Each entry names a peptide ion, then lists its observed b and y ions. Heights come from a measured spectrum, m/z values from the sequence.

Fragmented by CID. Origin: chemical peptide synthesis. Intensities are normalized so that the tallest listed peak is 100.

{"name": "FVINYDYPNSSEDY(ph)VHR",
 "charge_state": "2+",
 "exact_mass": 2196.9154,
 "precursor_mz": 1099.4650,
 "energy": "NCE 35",
 "masses": [360.23, 411.25, 474.27, 593.73, 637.33, 642.26, 654.28, 723.79, 752.36, 769.30, 781.30, 862.83, 898.35, 915.42, 919.85, 976.40, 985.38, 1012.48, 1025.93, 1072.41, 1126.52, 1186.45, 1213.55, 1283.51, 1429.63, 1446.57, 1544.65, 1561.60, 1724.66, 1787.68, 1838.70, 1886.75],
 "heights": [1, 3, 3, 1, 5, 4, 11, 5, 16, 6, 2, 7, 13, 12, 19, 19, 10, 2, 2, 14, 1, 13, 2, 100, 6, 45, 5, 17, 7, 2, 3, 2],
 "assignment": ["b3", "y3", "b4", "y9 2+", "b5", "y10 2+", "y4", "y11 2+", "b6", "y5", "y12 2+", "y13 2+", "y6", "b7", "y14 2+", "y15 2+", "y7", "b8", "y16 2+", "y8", "b9", "y9", "b10", "y10", "b12", "y11", "b13", "y12", "y13", "b14", "y14", "b15"]}

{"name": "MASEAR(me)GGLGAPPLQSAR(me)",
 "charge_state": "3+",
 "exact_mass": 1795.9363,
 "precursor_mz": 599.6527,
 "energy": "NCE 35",
 "masses": [343.20, 347.20, 391.73, 427.25, 444.22, 455.76, 472.73, 475.26, 490.20, 508.25, 512.30, 556.78, 569.32, 588.35, 661.85, 685.40, 689.90, 725.88, 754.42, 782.45, 797.94, 833.46, 853.49, 887.44, 910.51, 944.46, 1015.50],
 "heights": [2, 1, 100, 2, 3, 2, 4, 1, 1, 50, 1, 9, 1, 2, 1, 9, 1, 2, 1, 47, 9, 3, 1, 2, 3, 1, 39],
 "assignment": ["y6 2+", "y3", "y7 2+", "y8 2+", "b9 2+", "y9 2+", "b10 2+", "y4", "b5", "b11 2+", "y10 2+", "b12 2+", "y12 2+", "y5", "b14 2+", "y6", "y14 2+", "b15 2+", "y15 2+", "y7", "y16 2+", "y17 2+", "y8", "b9", "y9", "b10", "b11"]}

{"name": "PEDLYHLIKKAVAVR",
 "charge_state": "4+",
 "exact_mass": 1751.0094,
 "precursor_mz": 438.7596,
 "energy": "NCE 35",
 "masses": [175.12, 222.65, 227.10, 257.84, 258.17, 274.19, 322.22, 333.23, 342.13, 345.22, 370.54, 378.17, 378.92, 386.26, 413.24, 442.81, 444.29, 455.21, 469.94, 470.97, 491.26, 493.62, 499.35, 509.31, 515.33, 552.33, 555.30, 567.88, 618.28, 619.35, 643.42, 649.41, 654.87, 705.95, 755.34, 763.46, 771.52, 868.42, 884.60, 981.50],
 "heights": [9, 3, 11, 5, 2, 8, 16, 9, 20, 53, 2, 42, 57, 22, 100, 22, 38, 12, 38, 52, 4, 10, 56, 45, 82, 73, 7, 33, 20, 18, 25, 21, 5, 4, 15, 2, 5, 4, 5, 8],
 "assignment": ["y1", "y4 2+", "b2", "y7 3+", "y5 2+", "y2", "y6 2+", "y9 3+", "b3", "y3", "b9 3+", "b6 2+", "y10 3+", "y7 2+", "b10 3+", "y8 2+", "y4", "b4", "b12 3+", "y12 3+", "b8 2+", "b13 3+", "y9 2+", "y13 3+", "y5", "y14 3+", "b9 2+", "y10 2+", "b5", "b10 2+", "y6", "y11 2+", "b11 2+", "y12 2+", "b6", "y13 2+", "y7", "b7", "y8", "b8"]}

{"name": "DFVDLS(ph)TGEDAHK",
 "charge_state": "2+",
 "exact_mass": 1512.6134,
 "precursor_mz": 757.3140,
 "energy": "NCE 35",
 "masses": [263.10, 284.17, 328.65, 355.21, 362.17, 462.68, 470.24, 477.20, 519.22, 576.73, 590.28, 599.28, 626.27, 656.30, 684.26, 699.80, 858.33, 924.35, 1037.43, 1152.46, 1159.42, 1251.53, 1367.52],
 "heights": [32, 8, 5, 13, 13, 3, 37, 29, 3, 18, 24, 13, 66, 32, 11, 100, 5, 42, 21, 13, 5, 5, 8],
 "assignment": ["b2", "y2", "y6 2+", "y3", "b3", "y8 2+", "y4", "b4", "y9 2+", "y10 2+", "b5", "y5", "y11 2+", "y6", "b12 2+", "y12 2+", "b7", "y8", "y9", "y10", "b10", "y11", "b12"]}

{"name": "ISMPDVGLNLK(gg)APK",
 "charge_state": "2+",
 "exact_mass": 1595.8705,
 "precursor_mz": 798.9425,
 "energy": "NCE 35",
 "masses": [244.17, 315.20, 429.22, 527.32, 544.24, 557.34, 584.84, 633.36, 641.84, 643.31, 670.42, 677.36, 698.88, 700.33, 742.40, 784.47, 897.55, 927.46, 954.57, 1040.54, 1053.64, 1168.67, 1265.72, 1282.68, 1353.72],
 "heights": [2, 6, 2, 3, 2, 6, 1, 100, 2, 3, 5, 1, 38, 1, 12, 11, 4, 2, 29, 2, 8, 3, 16, 6, 6],
 "assignment": ["y2", "y3", "b4", "y9 2+", "b5", "y4", "y10 2+", "y11 2+", "b11 2+", "b6", "y5", "b12 2+", "y12 2+", "b7", "y13 2+", "y6", "y7", "b9", "y8", "b10", "y9", "y10", "y11", "b11", "b12"]}

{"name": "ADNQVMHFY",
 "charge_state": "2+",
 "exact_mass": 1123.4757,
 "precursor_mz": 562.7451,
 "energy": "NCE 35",
 "masses": [182.08, 187.07, 301.11, 329.15, 398.67, 412.69, 429.17, 466.21, 469.71, 472.21, 527.23, 528.24, 597.25, 659.28, 696.32, 796.34, 824.38, 938.42, 943.41, 1053.45],
 "heights": [9, 5, 5, 17, 1, 8, 20, 82, 45, 15, 8, 45, 100, 27, 65, 17, 9, 17, 21, 1],
 "assignment": ["y1", "b2", "b3", "y2", "b7 2+", "y6 2+", "b4", "y3", "y7 2+", "b8 2+", "y8 2+", "b5", "y4", "b6", "y5", "b7", "y6", "y7", "b8", "y8"]}

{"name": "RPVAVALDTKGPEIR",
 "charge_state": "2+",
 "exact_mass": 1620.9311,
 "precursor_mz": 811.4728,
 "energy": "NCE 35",
 "masses": [254.16, 288.20, 424.27, 514.30, 523.34, 571.32, 594.37, 635.36, 699.41, 707.46, 724.42, 733.42, 800.46, 822.48, 915.49, 923.53, 1028.57, 1051.63, 1099.61, 1108.65, 1198.68, 1269.72, 1334.74, 1368.78, 1447.83, 1465.84],
 "heights": [2, 18, 5, 4, 4, 16, 2, 2, 5, 9, 7, 16, 82, 100, 5, 5, 4, 11, 7, 4, 2, 4, 30, 4, 11, 21],
 "assignment": ["b2", "y2", "b4", "y4", "b5", "y5", "b6", "y12 2+", "y6", "b7", "b14 2+", "y14 2+", "y7", "b8", "y8", "b9", "y9", "b10", "y10", "b11", "y11", "y12", "b13", "y13", "b14", "y14"]}

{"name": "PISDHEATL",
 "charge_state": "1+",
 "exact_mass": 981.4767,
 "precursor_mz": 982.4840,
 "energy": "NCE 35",
 "masses": [413.20, 550.26, 570.29, 679.30, 685.32, 750.34, 772.35, 851.39, 885.43],
 "heights": [4, 22, 24, 65, 7, 86, 21, 100, 2],
 "assignment": ["b4", "b5", "y5", "b6", "y6", "b7", "y7", "b8", "y8"]}

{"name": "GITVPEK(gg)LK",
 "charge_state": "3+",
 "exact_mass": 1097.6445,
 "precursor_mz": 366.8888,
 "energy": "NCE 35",
 "masses": [130.60, 147.11, 171.11, 251.67, 260.20, 272.16, 316.19, 364.72, 414.25, 420.23, 464.78, 468.28, 502.33, 521.32, 631.38, 728.43],
 "heights": [1, 3, 22, 2, 8, 3, 1, 1, 14, 1, 100, 2, 10, 2, 3, 21],
 "assignment": ["y2 2+", "y1", "b2", "y3 2+", "y2", "b3", "y4 2+", "y5 2+", "y6 2+", "b7 2+", "y7 2+", "b5", "y3", "y8 2+", "y4", "y5"]}

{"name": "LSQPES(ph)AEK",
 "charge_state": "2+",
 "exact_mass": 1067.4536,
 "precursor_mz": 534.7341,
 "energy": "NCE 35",
 "masses": [201.12, 276.16, 329.18, 347.19, 426.23, 434.68, 478.19, 514.19, 555.28, 643.23, 722.28, 740.29, 868.34, 922.36, 955.38],
 "heights": [6, 2, 10, 3, 39, 15, 10, 7, 2, 8, 2, 100, 4, 2, 5],
 "assignment": ["b2", "y2", "b3", "y3", "b4", "y7 2+", "y8 2+", "y4", "b5", "y5", "b6", "y6", "y7", "b8", "y8"]}

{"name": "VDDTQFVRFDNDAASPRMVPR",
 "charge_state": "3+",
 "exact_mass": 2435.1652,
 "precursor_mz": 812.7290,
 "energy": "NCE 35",
 "masses": [272.17, 378.22, 421.74, 457.26, 492.77, 502.28, 607.31, 664.82, 669.31, 726.82, 738.36, 755.43, 797.86, 961.47, 967.95, 1033.47, 1083.01, 1131.53, 1223.57, 1452.64],
 "heights": [2, 2, 2, 1, 100, 3, 34, 1, 2, 1, 15, 1, 2, 2, 3, 2, 6, 2, 12, 19],
 "assignment": ["y2", "y6 2+", "y7 2+", "y8 2+", "y9 2+", "y4", "y11 2+", "y12 2+", "b11 2+", "b12 2+", "y13 2+", "y6", "b14 2+", "b8", "b17 2+", "b18 2+", "b19 2+", "b20 2+", "b10", "b12"]}

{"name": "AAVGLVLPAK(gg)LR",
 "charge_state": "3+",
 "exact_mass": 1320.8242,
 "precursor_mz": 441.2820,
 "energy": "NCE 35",
 "masses": [143.08, 242.15, 265.67, 288.20, 299.17, 349.72, 406.26, 412.26, 455.80, 511.32, 512.34, 530.34, 540.85, 590.38, 601.38, 624.41, 625.90, 698.43, 811.51],
 "heights": [8, 5, 1, 2, 1, 54, 12, 5, 5, 11, 8, 2, 65, 100, 1, 8, 7, 21, 3],
 "assignment": ["b2", "b3", "y3 2+", "y2", "b4", "y5 2+", "y6 2+", "b5", "y7 2+", "b6", "y8 2+", "y3", "y9 2+", "y10 2+", "y4", "b7", "y11 2+", "y5", "y6"]}

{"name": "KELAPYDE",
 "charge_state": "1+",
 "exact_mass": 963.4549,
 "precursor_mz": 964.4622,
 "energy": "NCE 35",
 "masses": [426.15, 442.27, 523.20, 539.32, 594.24, 702.38, 707.32, 817.41, 836.37],
 "heights": [3, 33, 75, 2, 22, 14, 5, 100, 5],
 "assignment": ["y3", "b4", "y4", "b5", "y5", "b6", "y6", "b7", "y7"]}